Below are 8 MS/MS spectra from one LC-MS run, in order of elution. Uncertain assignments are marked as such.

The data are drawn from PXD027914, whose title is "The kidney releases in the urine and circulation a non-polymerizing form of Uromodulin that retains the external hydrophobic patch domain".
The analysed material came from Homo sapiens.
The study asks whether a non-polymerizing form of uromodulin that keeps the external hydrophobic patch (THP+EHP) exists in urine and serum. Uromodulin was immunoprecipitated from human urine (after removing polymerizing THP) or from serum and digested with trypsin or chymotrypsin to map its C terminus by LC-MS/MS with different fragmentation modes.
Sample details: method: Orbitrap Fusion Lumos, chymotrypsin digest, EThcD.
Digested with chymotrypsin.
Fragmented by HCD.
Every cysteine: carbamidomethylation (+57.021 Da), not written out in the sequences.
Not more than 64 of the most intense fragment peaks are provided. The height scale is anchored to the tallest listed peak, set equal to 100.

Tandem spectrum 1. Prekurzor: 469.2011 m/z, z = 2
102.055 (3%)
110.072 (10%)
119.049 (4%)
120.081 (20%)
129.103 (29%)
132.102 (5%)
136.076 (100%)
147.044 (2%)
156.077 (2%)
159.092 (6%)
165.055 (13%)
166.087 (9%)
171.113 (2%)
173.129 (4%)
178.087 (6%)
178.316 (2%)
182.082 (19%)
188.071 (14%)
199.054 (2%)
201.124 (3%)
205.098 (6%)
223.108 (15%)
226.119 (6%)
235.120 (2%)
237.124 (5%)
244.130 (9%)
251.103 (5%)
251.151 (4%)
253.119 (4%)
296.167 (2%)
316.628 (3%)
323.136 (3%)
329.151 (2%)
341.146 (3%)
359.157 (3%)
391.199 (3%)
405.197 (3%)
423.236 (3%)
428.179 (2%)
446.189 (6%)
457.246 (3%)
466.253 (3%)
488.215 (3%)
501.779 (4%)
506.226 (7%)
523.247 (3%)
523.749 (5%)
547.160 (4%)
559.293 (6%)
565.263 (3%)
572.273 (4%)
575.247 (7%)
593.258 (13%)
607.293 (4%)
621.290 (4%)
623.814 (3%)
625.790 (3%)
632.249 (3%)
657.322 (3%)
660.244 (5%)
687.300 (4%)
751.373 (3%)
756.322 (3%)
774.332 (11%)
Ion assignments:
182.082	y(1) +Y
329.151	y(2) +F
457.246	y(3) +K
572.273	y(4) +D
687.300	y(5) +D
774.332	y(6) +S
251.103	b(2) +YS
756.322	b(6)
223.108	a(2)
244.130	int(DK)
359.157	int(DDK)
391.199	int(DKF)
446.189	int(SDDK)
506.226	int(DDKF)
120.081	F immonium
136.076	Y immonium
Peptide candidates:
  YSDDKFY	almost certain, 98%
Mods: none | Organism: Homo sapiens | Termini: one end was not made by the enzyme

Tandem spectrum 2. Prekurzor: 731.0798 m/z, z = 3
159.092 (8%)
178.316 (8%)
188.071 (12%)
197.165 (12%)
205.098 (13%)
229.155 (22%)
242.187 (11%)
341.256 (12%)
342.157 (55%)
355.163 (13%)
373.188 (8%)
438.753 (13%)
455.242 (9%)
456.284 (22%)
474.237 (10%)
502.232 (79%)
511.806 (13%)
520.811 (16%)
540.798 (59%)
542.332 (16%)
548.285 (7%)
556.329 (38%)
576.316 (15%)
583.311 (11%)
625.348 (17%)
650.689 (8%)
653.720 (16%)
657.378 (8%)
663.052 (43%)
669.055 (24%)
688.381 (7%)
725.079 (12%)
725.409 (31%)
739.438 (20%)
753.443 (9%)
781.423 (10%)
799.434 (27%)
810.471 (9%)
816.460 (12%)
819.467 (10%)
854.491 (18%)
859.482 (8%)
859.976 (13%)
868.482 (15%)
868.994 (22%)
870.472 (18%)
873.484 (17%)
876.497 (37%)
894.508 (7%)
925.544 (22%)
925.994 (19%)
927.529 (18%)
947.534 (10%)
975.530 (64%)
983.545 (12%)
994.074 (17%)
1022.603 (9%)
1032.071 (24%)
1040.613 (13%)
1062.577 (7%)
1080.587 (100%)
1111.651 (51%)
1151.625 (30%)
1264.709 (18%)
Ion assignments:
205.098	y(1) +W
342.157	y(2) +H
455.242	y(3) +I
625.348	y(5) +AV
753.443	y(6) +K
854.491	y(7) +T
1080.587	y(9) +PE
540.798	y(9)²⁺
1151.625	y(10) +A
576.316	y(10)²⁺
1264.709	y(11) +L
868.482	y(15)²⁺
925.994	y(16)²⁺ +D
975.530	y(17)²⁺ +V
650.689	y(17)³⁺
1032.071	y(18)²⁺ +I
688.381	y(18)³⁺
242.187	b(2) +KI
341.256	b(3) +V
456.284	b(4) +D
799.434	b(7) +QNT
927.529	b(8) +K
1040.613	b(9) +L
520.811	b(9)²⁺
1111.651	b(10) +A
556.329	b(10)²⁺
819.467	b(15)²⁺
868.994	b(16)²⁺ +V
925.544	b(17)²⁺ +I
994.074	b(18)²⁺ +H
1062.577	y(9)-H2O
859.482	y(15)-H2O²⁺
859.976	y(15)-NH3²⁺
781.423	b(7)-H2O
1022.603	b(9)-H2O
511.806	b(9)-H2O²⁺
725.079	p-H2O³⁺
725.409	p-NH3³⁺
159.092	W immonium
Peptide candidates:
  KIVDQNTKLAPETKAVIHW	almost certain, 99%
Mods: none | Organism: Homo sapiens | Termini: one end was not made by the enzyme

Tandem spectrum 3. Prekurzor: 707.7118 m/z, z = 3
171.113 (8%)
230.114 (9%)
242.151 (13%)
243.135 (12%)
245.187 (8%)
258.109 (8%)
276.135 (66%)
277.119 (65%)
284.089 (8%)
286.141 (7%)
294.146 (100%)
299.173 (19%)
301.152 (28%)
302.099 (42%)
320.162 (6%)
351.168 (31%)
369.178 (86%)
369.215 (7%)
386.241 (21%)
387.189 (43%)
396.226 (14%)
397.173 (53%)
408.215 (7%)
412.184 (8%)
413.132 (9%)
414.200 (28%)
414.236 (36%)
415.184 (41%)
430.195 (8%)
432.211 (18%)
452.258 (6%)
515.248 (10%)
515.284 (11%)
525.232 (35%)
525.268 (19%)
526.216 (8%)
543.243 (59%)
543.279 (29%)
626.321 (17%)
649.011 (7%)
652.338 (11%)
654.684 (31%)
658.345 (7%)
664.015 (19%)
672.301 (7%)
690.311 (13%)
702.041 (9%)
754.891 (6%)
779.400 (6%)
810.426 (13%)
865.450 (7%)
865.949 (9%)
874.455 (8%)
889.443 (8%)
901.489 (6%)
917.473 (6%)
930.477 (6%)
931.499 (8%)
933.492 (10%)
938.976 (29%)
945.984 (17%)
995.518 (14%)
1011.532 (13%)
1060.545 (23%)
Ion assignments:
245.187	y(2) +IL
933.492	y(8)
901.489	y(15)²⁺
1011.532	y(17)²⁺ +GY
320.162	b(3) +VGY
931.499	b(8)
1060.545	b(9) +E
652.338	b(11)²⁺ +KN(deam)
810.426	b(14)²⁺ +STK
874.455	b(15)²⁺ +Q
938.976	b(16)²⁺ +E
995.518	b(17)²⁺ +I
865.450	b(15)-H2O²⁺
865.949	b(15)-NH3²⁺
702.041	p-NH3³⁺
Peptide candidates:
  VGYLDRNLEKN(deam)STKQEIL	highly likely, 90%
Mods: deamidation on N11 | Organism: Homo sapiens

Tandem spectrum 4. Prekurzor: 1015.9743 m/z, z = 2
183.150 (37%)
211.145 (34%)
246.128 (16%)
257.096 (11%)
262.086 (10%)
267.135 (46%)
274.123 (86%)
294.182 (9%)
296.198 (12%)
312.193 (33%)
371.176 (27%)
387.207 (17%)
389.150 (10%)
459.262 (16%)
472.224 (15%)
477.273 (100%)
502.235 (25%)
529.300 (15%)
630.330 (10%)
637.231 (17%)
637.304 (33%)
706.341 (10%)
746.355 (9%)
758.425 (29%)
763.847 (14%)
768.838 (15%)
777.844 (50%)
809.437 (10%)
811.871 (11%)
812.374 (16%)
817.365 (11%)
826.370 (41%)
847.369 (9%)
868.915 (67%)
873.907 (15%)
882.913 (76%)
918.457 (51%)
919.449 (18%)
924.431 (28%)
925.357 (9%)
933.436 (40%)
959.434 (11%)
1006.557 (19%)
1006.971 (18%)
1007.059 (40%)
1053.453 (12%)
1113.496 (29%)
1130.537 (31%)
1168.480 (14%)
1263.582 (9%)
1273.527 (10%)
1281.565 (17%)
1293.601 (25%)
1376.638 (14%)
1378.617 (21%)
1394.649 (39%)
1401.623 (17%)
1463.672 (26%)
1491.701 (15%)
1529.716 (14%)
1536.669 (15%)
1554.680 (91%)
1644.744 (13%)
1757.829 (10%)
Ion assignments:
267.135	y(2) +TF
477.273	y(4) +PI
637.304	y(5) +C
1113.496	y(9)
1273.527	y(10) +C
1401.623	y(11) +K
1529.716	y(12) +K
1644.744	y(13) +D
1757.829	y(14) +I
959.434	y(15)²⁺ +C
274.123	b(2) +IC
387.207	b(3) +I
502.235	b(4) +D
630.330	b(5) +K
758.425	b(6) +K
918.457	b(7) +C
1130.537	b(9) +PD
1293.601	b(10) +Y
1394.649	b(11) +T
1554.680	b(12) +C
777.844	b(12)²⁺
826.370	b(13)²⁺ +P
882.913	b(14)²⁺ +I
933.436	b(15)²⁺ +T
459.262	y(4)-H2O
1376.638	b(11)-H2O
1536.669	b(12)-H2O
768.838	b(12)-H2O²⁺
817.365	b(13)-H2O²⁺
873.907	b(14)-H2O²⁺
924.431	b(15)-H2O²⁺
246.128	a(2)
1006.971	p-H2O²⁺
183.150	int(PI-CO)
211.145	int(PI)
262.086	int(TC)
294.182	int(PIT-H2O)
312.193	int(PIT)
371.176	int(CPI)
389.150	int(CID)
472.224	int(TCPI)
637.231	int(PDYTC)
Peptide candidates:
  ICIDKKCPDYTCPITF	almost certain, 99%
Mods: only the fixed ones | Organism: Homo sapiens | Termini: one end was not made by the enzyme

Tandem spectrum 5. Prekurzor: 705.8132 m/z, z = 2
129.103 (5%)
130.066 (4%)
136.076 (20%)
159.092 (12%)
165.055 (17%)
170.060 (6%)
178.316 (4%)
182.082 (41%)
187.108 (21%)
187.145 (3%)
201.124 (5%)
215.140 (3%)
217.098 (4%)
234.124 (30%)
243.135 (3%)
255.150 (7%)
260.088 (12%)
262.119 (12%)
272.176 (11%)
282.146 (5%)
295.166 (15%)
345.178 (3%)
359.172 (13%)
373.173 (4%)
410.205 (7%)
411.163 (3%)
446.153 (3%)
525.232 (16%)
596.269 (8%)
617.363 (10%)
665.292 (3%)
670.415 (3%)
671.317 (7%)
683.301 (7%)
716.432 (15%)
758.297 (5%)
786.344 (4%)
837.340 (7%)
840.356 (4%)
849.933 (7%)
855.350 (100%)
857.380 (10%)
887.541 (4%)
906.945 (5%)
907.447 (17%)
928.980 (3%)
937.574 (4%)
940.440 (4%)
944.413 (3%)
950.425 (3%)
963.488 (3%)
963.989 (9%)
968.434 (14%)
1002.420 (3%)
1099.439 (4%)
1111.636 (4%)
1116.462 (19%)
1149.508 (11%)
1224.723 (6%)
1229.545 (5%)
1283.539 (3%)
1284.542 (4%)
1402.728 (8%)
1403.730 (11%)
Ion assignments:
182.082	y(1) +Y
295.166	y(2) +L
1149.508	y(11)
262.119	b(2) +NF
359.172	b(3) +P
671.317	b(6) +PSQ
786.344	b(7) +D
857.380	b(8) +A
944.413	b(9) +S
1116.462	b(11) +GD
1229.545	b(12) +L
840.356	b(8)-NH3
1099.439	b(11)-NH3
234.124	a(2)
260.088	int(SGD)
282.146	int(PPS)
373.173	int(SGDL)
410.205	int(PPSQ)
525.232	int(PPSQD)
596.269	int(PPSQDA)
136.076	Y immonium
Peptide candidates:
  NFPPSQDASGDLY	almost certain, 99%
Mods: none | Termini: one end was not made by the enzyme

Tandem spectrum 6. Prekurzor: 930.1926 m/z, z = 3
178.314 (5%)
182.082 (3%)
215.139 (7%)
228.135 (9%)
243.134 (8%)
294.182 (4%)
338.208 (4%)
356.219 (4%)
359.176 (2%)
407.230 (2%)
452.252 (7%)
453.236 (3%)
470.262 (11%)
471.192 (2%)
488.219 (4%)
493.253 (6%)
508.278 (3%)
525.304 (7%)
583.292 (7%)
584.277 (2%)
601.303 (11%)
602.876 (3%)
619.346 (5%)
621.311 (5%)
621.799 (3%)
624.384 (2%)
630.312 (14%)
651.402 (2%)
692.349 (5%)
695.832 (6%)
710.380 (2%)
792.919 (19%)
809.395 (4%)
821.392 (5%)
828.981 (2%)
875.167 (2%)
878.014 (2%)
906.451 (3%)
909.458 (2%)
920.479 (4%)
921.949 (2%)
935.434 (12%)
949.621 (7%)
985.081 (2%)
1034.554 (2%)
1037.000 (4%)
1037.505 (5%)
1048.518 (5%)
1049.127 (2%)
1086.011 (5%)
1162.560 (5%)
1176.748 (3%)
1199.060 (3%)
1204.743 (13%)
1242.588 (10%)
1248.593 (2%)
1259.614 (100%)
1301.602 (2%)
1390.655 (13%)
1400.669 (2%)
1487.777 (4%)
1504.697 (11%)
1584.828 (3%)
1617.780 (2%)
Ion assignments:
1034.554	y(10)
1487.777	y(14)
1584.828	y(15) +P
792.919	y(15)²⁺
920.479	y(18)²⁺ +PSA
949.621	b(8)
1204.743	b(11) +PSA
602.876	b(11)²⁺
651.402	b(12)²⁺ +P
878.014	b(16)²⁺
985.081	b(18)²⁺ +TL
1049.127	b(19)²⁺ +K
1176.748	a(11)
Peptide candidates:
  LLRLPEKVPSAPPQEVTLKPGN(deam)GTVF	about even, 55%

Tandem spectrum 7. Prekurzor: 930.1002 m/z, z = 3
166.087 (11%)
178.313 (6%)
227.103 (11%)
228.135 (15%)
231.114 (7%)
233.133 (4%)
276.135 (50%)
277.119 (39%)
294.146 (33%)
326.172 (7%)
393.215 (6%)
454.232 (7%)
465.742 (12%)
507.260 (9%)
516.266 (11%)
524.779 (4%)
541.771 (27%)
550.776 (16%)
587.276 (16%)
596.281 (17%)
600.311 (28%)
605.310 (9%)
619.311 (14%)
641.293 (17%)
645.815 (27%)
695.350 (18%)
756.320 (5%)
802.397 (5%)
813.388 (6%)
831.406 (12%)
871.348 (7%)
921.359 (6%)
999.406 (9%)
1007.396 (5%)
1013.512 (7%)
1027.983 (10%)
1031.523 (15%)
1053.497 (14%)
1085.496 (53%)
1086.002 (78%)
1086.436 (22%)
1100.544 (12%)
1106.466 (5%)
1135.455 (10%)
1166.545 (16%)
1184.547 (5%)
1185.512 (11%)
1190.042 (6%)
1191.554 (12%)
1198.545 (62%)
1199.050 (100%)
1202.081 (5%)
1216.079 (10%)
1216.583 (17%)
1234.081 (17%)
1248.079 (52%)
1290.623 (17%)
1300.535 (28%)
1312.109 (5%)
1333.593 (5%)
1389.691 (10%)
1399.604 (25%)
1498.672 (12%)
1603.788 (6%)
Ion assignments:
166.087	y(1) +F
294.146	y(2) +Q
393.215	y(3) +V
619.311	y(5) +PE
871.348	y(7) +D(na)D
999.406	y(8) +Q
1086.436	y(9) +S
1185.512	y(10) +V
1300.535	y(11) +D
1399.604	y(12) +V
1498.672	y(13) +V
605.310	b(5)
831.406	b(7) +PE
465.742	b(8)²⁺ +V
1031.523	b(9) +T
516.266	b(9)²⁺
1191.554	b(10) +C
596.281	b(10)²⁺
1290.623	b(11) +V
645.815	b(11)²⁺
1389.691	b(12) +V
695.350	b(12)²⁺
1603.788	b(14) +VD
802.397	b(14)²⁺
1027.983	b(18)²⁺
1085.496	b(19)²⁺ +D
1198.545	b(21)²⁺ +PE
1248.079	b(22)²⁺ +V
1312.109	b(23)²⁺ +Q
276.135	y(2)-H2O
277.119	y(2)-NH3
813.388	b(7)-H2O
1013.512	b(9)-H2O
507.260	b(9)-H2O²⁺
587.276	b(10)-H2O²⁺
233.133	a(2)
227.103	int(PE)
228.135	int(VQ)
326.172	int(PEV)
454.232	int(PEVQ)
1086.002	b(19)²⁺+i
1199.050	b(21)²⁺+i
Peptide candidates:
  M(ox)ISRTPEVTCVVVDVSQDDPEVQF and a sodium ion in place of a proton (+21.982 Da), position not fixed by the fragments	highly likely, 90%

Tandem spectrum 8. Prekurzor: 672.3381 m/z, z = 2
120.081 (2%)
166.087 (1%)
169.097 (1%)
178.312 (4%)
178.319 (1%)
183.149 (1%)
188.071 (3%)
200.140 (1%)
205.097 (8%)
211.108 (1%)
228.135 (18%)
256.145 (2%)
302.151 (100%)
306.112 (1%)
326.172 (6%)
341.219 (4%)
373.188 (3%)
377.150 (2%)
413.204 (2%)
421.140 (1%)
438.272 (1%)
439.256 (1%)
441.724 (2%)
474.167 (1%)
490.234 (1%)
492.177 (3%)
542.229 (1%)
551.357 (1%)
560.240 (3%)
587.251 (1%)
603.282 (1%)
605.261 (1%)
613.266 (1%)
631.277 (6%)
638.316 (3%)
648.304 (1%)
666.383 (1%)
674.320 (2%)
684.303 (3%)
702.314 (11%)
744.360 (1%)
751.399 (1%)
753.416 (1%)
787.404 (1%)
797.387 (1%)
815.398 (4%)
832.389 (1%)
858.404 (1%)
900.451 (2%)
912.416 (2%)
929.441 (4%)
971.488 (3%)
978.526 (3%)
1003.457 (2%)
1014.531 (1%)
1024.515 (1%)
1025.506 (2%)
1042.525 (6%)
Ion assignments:
205.097	y(1) +W
302.151	y(2) +P
373.188	y(3) +A
1003.457	y(9)
228.135	b(2) +IN
341.219	b(3) +L
438.272	b(4) +P
551.357	b(5) +L
666.383	b(6) +D
753.416	b(7) +S
900.451	b(8) +M(ox)
971.488	b(9) +A
1042.525	b(10) +A
211.108	b(2)-NH3
978.526	b(10)-CH4SO
1024.515	b(10)-H2O
1025.506	b(10)-NH3
200.140	a(2)
1014.531	a(10)
169.097	int(AP)
306.112	int(SM(ox)A)
326.172	int(PLD)
377.150	int(SM(ox)AA)
413.204	int(PLDS)
421.140	int(DSM(ox)A)
439.256	int(LPLD)
560.240	int(PLDSM(ox))
631.277	int(PLDSM(ox)A)
Peptide candidates:
  INLPLDSM(ox)AAPW	almost certain, 99%
Mods: oxidation on M8 | Organism: Homo sapiens | Termini: one end was not made by the enzyme